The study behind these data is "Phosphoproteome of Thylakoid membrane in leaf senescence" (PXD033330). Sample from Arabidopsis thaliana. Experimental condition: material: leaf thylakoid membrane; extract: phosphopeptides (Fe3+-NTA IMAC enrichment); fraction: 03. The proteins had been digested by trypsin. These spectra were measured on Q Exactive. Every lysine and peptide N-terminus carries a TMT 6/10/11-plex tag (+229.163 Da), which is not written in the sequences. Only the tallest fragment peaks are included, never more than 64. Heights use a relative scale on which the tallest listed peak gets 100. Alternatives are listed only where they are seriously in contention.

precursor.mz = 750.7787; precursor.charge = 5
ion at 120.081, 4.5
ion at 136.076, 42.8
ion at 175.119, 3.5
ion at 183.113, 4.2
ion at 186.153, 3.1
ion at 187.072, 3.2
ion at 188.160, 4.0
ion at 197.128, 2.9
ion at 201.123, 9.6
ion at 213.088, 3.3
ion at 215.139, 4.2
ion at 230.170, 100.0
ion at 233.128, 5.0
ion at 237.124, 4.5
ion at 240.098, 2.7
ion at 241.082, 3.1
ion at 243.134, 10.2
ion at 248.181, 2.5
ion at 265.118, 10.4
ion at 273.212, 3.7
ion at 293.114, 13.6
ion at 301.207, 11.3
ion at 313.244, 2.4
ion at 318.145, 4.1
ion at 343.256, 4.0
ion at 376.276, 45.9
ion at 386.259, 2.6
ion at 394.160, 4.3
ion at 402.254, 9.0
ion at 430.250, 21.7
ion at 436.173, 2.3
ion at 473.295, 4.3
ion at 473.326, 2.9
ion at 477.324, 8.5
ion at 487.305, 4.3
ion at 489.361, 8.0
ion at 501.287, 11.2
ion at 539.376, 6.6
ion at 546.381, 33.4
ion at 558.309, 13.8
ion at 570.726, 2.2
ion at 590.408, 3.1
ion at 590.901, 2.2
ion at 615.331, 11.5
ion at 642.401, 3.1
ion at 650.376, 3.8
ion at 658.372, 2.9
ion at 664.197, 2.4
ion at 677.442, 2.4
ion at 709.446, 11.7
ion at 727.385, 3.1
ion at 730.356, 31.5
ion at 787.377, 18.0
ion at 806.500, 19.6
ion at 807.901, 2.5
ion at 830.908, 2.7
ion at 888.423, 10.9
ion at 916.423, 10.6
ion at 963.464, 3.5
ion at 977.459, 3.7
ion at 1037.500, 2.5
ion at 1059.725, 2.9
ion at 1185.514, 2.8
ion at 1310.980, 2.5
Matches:
#1 AEAGGDGEEEEKYETYEIEVEQPYGLK - 99%
Formula: C157[13C]12H256N33[15N]3O59
Error: +3.2 ppm
Share of listed intensity explained: 80%
Backbone bonds with an ion: 14 of 26
Neutral mass: 3748.857 Da
Fragment assignments: 230.170 (intact tag), 376.276 (y1), 136.076 (Imm-Y), 546.381 (y3), 730.356 (b6), 430.250 (b2), 806.500 (y5), 787.377 (b7), 558.309 (b4), 293.114 (internal YE), 709.446 (y4), 615.331 (b5), 301.207 (b1), 501.287 (b3), 888.423 (a8), 916.423 (b8), 265.118 (internal TY), 243.134 (internal EI), 402.254 (a2), 489.361 (y2), 237.124 (internal TY-CO), 473.295 (a3), 487.305 (internal EK), 394.160 (internal YET), 215.139 (internal EI-CO), 318.145 (internal PYG), 650.376 (internal EKY), 273.212 (a1), 187.072 (internal GE), 830.908 (b12^2)